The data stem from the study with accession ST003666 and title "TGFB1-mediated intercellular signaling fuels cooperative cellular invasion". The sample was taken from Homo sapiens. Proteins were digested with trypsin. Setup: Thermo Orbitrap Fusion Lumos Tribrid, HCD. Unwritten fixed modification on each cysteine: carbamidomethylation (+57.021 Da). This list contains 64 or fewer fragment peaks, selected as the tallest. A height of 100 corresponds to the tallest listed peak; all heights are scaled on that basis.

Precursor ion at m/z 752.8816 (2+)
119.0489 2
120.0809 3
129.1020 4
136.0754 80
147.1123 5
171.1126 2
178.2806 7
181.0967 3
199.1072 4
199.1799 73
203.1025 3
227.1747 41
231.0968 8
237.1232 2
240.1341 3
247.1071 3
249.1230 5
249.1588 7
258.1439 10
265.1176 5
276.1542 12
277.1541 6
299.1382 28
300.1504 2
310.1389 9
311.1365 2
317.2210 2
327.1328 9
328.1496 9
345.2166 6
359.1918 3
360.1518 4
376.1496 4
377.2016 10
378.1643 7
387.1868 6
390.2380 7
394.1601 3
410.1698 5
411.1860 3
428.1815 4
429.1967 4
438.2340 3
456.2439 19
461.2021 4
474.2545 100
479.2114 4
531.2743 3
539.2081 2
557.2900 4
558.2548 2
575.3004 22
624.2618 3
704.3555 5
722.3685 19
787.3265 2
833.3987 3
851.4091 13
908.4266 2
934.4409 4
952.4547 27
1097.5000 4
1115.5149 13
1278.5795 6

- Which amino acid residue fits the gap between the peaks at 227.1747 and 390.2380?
  Delta = 163.0633; match: tyrosine (Y) (residue mass 163.0633).

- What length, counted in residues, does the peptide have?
  Residue count: 12.

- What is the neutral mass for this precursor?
  The m/z less the proton mass (1.00728), all multiplied by 2, is 1503.749 Da.

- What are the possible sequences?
  LLYYTEFTPTEK (99%)

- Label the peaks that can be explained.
  474.25: y4, 136.08: imm. Y, 199.18: a2, 227.17: b2, 299.14: internal YY-CO, 952.45: y8, 575.30: y5, 722.37: y6, 456.24: y4-H2O, 851.41: y7, 1115.51: y9, 276.15: y2, 377.20: y3, 258.14: y2-H2O, 310.14: internal PTE-H2O, 328.15: internal PTE, 327.13: internal YY, 231.10: internal TE, 390.24: b3, 378.16: internal TEF, 249.16: internal LY-CO, 1278.58: y10, 277.15: internal LY, 147.11: y1, 704.36: y6-H2O, 249.12: internal FT, 410.17: internal YYT-H2O, 265.12: internal YT, 557.29: y5-H2O, 199.11: internal TP, 376.15: internal YTE-H2O, 360.15: internal TEF-H2O, 429.20: internal TPTE, 479.21: internal TEFT, 934.44: y8-H2O, 129.10: y1-H2O, 1097.50: y9-H2O, 428.18: internal YYT, 181.10: internal TP-H2O, 394.16: internal YTE, 833.40: y7-H2O, 120.08: imm. F, 247.11: internal YT-H2O, 203.10: internal TE-CO, 359.19: y3-H2O, 237.12: internal YT-CO, 171.11: internal TP-CO

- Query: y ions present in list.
  y1, y2, y3, y4, y5, y6, y7, y8, y9 and y10.

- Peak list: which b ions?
  b2 and b3.

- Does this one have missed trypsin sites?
  No, none.